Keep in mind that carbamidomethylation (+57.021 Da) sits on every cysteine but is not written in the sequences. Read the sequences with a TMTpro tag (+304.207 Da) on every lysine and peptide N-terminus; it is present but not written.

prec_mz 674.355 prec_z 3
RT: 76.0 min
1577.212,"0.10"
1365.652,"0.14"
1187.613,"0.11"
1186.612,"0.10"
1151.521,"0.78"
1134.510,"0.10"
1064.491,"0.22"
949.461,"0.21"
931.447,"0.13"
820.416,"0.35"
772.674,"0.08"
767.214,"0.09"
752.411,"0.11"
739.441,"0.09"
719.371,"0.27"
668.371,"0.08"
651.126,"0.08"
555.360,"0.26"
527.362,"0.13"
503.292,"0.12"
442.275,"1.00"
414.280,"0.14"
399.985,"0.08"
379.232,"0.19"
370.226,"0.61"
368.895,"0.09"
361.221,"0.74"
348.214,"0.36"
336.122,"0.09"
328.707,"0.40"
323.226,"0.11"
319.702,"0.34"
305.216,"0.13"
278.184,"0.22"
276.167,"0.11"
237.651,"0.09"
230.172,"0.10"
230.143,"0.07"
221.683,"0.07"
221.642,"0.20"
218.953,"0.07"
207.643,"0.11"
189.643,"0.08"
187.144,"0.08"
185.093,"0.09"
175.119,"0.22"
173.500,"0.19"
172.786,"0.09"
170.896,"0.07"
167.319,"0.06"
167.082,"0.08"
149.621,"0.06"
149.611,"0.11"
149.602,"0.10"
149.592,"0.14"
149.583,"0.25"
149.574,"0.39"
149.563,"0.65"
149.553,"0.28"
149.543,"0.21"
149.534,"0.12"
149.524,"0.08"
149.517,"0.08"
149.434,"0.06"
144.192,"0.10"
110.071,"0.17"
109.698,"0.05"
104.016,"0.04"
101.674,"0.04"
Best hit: HITTISDETSEQVTR (confident)
Theoretical neutral mass: 2020.0398 Da
Matched intensity: 50%
Cleavages seen: 12 of 14
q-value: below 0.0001
Species: Mus musculus
Measured neutral mass: 2020.043 Da
Stretches of unproven order: S10-E11, Q12-V13
Assignments: [(175.119, "y1 +R"), (276.167, "y2 +T"), (503.292, "y4 +QV"), (719.371, "y6 +SE"), (820.416, "y7 +T"), (949.461, "y8 +E"), (1064.491, "y9 +D"), (1151.521, "y10 +S"), (1365.652, "y12 +TI"), (442.275, "b1 +H"), (221.642, "b1++"), (555.360, "b2 +I"), (278.184, "b2++"), (328.707, "b3++ +T"), (379.232, "b4++ +T"), (931.447, "y8-H2O"), (319.702, "b3-H2O++"), (739.441, "b4-H2O"), (370.226, "b4-H2O++"), (414.280, "a1"), (527.362, "a2"), (110.071, "immonium H"), (305.216, "intact tag")]

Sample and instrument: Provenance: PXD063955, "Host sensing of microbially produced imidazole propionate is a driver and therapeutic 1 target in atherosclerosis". Sample species: Mus musculus. Protein cleavage by trypsin. Instrument: Orbitrap Fusion, HCD.